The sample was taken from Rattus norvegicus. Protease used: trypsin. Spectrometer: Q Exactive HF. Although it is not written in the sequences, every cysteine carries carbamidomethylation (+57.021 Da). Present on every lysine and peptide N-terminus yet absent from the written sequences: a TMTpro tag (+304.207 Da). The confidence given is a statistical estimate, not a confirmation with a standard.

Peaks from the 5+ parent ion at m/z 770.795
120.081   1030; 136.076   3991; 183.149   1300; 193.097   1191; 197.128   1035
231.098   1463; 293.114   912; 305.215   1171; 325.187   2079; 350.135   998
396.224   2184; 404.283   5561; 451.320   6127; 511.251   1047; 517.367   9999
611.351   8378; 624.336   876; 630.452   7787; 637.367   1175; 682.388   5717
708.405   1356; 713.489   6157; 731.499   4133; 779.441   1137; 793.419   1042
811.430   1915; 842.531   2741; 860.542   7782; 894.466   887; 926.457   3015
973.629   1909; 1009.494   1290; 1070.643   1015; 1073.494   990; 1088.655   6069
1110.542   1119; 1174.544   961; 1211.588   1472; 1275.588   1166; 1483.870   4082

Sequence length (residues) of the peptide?
It has 29 residues.

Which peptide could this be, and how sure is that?
  VIITEIDPINALQAAMEGYEVTTM[+15.9949]DEACK - high

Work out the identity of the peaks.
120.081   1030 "unknown"; 136.076   3991 "immonium Y"; 183.149   1300 "unknown"; 193.097   1191 "unknown"; 197.128   1035 "unknown"
231.098   1463 "internal TE"; 293.114   912 "internal YE"; 305.215   1171 "whole tag"; 325.187   2079 "internal PIN"; 350.135   998 "internal EGY"
396.224   2184 "internal PINA"; 404.283   5561 "b1"; 451.320   6127 "y1"; 511.251   1047 "unknown"; 517.367   9999 "b2"
611.351   8378 "y2"; 624.336   876 "unknown"; 630.452   7787 "b3"; 637.367   1175 "internal PINALQ"; 682.388   5717 "y3"
708.405   1356 "unknown"; 713.489   6157 "b4-H2O"; 731.499   4133 "b4"; 779.441   1137 "unknown"; 793.419   1042 "y4-H2O"
811.430   1915 "y4"; 842.531   2741 "b5-H2O"; 860.542   7782 "b5"; 894.466   887 "unknown"; 926.457   3015 "y5"
973.629   1909 "b6"; 1009.494   1290 "y6-CH4SO"; 1070.643   1015 "b7-H2O"; 1073.494   990 "y6"; 1088.655   6069 "b7"
1110.542   1119 "y7-CH4SO"; 1174.544   961 "y7"; 1211.588   1472 "y8-CH4SO"; 1275.588   1166 "y8"; 1483.870   4082 "b11"

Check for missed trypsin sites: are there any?
No missed sites.

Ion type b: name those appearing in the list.
b1, b2, b3, b4, b5, b6, b7 and b11.

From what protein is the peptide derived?
Adenosylhomocysteinase (Ahcy, P10760), residues 239 to 267.

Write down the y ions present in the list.
y1, y2, y3, y4, y5, y6, y7 and y8.